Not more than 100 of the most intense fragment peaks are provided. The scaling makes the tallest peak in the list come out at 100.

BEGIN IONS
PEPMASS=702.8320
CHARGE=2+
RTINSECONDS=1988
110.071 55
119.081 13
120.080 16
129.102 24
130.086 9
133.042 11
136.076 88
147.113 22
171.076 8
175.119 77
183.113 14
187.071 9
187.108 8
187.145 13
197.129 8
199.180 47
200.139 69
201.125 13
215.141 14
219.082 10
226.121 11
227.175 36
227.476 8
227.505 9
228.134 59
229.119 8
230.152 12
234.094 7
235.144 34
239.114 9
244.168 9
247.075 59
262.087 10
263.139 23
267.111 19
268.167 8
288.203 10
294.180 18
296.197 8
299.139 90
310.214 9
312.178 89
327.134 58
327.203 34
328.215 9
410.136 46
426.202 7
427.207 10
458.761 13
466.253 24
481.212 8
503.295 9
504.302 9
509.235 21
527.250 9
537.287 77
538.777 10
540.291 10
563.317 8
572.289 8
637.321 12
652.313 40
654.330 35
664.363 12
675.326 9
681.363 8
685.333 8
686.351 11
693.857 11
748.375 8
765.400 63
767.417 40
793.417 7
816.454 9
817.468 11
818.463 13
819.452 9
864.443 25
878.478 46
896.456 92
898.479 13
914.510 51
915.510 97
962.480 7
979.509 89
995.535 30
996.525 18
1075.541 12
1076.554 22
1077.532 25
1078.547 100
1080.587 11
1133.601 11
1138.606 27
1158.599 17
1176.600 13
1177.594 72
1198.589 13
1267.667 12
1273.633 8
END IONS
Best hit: MDYVEINIDHR, probability 99%
Calculated monoisotopic mass: 1403.6503 Da; Precursor error: -0.6 ppm; Intensity explained: 26%; Bond coverage: 10 of 10; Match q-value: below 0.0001; Protein: Vigilin (HDLBP, A0A3Q1NND0); Position in protein: 435-445; Protein's organism: Bos taurus; Order taken from the database: none
Peak assignments:
imm(H)	110.071
imm(Y)	136.076
y1	175.119
a2	219.082
b2	247.075
y2	312.178
b3	410.136
y3	427.207
y4	540.291
y10^2	637.321
y5	654.330
y6	767.417
y7	896.456
y8	995.535
y9	1158.599
y10	1273.633

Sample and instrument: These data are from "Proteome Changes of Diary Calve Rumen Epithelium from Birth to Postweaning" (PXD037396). This one is from Bos taurus. Sample details: strain: Holstein; material: rumen epithelium. The proteins had been digested by trypsin. Fragment spectra were generated by HCD and measured on Q Exactive HF.